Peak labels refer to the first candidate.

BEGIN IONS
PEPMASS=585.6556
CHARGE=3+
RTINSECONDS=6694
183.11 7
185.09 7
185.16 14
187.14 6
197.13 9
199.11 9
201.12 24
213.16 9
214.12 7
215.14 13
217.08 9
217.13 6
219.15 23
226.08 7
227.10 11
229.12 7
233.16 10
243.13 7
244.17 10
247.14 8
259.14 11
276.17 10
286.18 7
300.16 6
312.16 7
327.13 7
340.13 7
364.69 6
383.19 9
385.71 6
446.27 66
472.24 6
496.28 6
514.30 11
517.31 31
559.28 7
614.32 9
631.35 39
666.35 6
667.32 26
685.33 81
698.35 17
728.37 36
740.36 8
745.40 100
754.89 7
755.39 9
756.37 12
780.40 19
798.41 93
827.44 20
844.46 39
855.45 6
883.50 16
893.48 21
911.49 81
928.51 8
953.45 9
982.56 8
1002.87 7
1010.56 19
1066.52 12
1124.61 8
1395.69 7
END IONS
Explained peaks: y2 (276.17), y4 (446.27), y5 (517.31), y6 (631.35), y7 (745.40), y8 (844.46), b6 (685.33), b7 (798.41), b8 (911.49), b9 (1010.56), b10 (1124.61), y2-NH3 (259.14), y6-NH3 (614.32), y7-NH3 (728.37), y7-NH3++ (364.69), y8-NH3 (827.44), b2-H2O (226.08), b6-H2O (667.32), b7-H2O (780.40), b8-H2O (893.48), a8 (883.50), a9 (982.56), internal LV-CO (185.16), internal IT-CO (187.14), internal IT-H2O (197.13), internal ID-CO (201.12), internal LV (213.16), internal VN (214.12), internal IT (215.14), internal ID (229.12)
Sequence: ENGRIDILVNNAGITR
Confidence: 0.99
Other contenders: none close
Modified residues: none | Monoisotopic mass: 1753.9435 Da | Intensity explained: 74% | Backbone bonds with an ion: 8 of 15 | Source protein: 3-oxoacyl-[acyl-carrier-protein] reductase (fabG, Q8KAP0) | Position in protein: 78-93

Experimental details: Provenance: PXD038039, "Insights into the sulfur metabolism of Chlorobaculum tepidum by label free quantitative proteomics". Sample species: Chlorobaculum tepidum TLS. The sample: material: whole cell lysate; time: 20 hours post incubation. The proteins were cleaved with trypsin. Acquired with HCD fragmentation.